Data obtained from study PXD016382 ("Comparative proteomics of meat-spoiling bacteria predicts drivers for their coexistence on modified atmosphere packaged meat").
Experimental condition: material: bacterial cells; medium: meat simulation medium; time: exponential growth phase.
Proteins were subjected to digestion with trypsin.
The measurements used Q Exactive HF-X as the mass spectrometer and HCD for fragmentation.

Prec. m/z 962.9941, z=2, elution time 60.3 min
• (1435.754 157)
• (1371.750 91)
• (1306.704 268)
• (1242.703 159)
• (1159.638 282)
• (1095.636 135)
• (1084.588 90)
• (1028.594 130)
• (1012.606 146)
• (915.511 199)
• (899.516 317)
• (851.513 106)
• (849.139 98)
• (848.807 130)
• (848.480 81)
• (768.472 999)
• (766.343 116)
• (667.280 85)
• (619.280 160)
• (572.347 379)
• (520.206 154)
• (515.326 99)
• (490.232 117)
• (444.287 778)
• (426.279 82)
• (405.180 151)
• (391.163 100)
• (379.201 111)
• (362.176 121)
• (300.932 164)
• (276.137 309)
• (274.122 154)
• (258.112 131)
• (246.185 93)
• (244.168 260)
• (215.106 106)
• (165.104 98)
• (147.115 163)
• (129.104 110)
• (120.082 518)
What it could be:
  VDFQEFMIM[Oxidation]PVGAPTVK, probability 0.75
  VDFQEFM[Oxidation]IMPVGAPTVK, probability 0.20
Too few site-determining ions to place the modification firmly.
Precursor neutral mass: 1923.974 Da
Annotation (best match):
120.082: imm. F
129.104: y1-H2O
147.115: y1
215.106: b2
246.185: y2
258.112: QE internal
276.137: FQ internal
362.176: b3
391.163: DFQ internal
405.180: FQE internal
426.279: y4-H2O
444.287: y4
490.232: b4
515.326: y5
572.347: y6
619.280: b5
766.343: b6
768.472: y8
851.513: y9-CH4SO
915.511: y9
1028.594: y10
1095.636: y11-CH4SO
1159.638: y11
1242.703: y12-CH4SO
1306.704: y12
1371.750: y13-CH4SO
1435.754: y13